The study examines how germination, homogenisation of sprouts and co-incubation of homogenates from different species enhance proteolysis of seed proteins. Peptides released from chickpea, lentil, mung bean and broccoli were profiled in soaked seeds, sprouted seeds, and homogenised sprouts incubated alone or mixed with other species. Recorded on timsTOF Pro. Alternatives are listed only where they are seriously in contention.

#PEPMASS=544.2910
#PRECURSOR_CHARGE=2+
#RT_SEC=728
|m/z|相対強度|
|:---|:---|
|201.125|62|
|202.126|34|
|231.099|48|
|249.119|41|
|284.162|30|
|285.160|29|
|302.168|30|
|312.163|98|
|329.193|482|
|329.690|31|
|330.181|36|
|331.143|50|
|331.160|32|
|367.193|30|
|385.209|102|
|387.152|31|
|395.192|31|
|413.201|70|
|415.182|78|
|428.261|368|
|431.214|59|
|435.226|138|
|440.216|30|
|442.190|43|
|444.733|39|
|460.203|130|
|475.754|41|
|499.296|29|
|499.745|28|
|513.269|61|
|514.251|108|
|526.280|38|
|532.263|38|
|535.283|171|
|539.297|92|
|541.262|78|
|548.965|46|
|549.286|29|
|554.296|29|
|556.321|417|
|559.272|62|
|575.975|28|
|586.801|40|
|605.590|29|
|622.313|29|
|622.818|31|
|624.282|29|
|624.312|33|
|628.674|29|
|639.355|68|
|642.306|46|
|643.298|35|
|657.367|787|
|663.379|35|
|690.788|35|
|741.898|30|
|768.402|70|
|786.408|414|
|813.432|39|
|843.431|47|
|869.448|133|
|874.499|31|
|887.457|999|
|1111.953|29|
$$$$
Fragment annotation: 329.193 y3, 428.261 y4, 556.321 y5, 657.367 y6, 786.408 y7, 887.457 y8, 201.125 b2, 302.168 b3, 431.214 b4, 532.263 b5, 312.163 y3-NH3, 539.297 y5-NH3, 639.355 y6-H2O, 768.402 y7-H2O, 869.448 y8-H2O, 435.226 y8-H2O++, 284.162 b3-H2O, 413.201 b4-H2O, 514.251 b5-H2O, 642.306 b6-H2O, 643.298 b6-NH3, 535.283 p-H2O++, 231.099 int. TE, 460.203 int. TETQ
Potential peptides:
* TVTETQVPGR, secure
Modified residues: none
Molecular formula: C45H78N14O17
Calculated monoisotopic mass: 1086.5669 Da
Error: +0.5 ppm
Explained intensity: 76%
Backbone bonds with an ion: 6 of 9
From protein: Late embryogenesis abundant protein D-34-like (LOC101515330, A0A1S2XYX3)
Residues: 89-98
Species: Cicer arietinum
Precursor neutral mass: 1086.567 Da
Termini: one end was not made by the enzyme
Order not fixed by the main ion series: T1-V2, P8-R10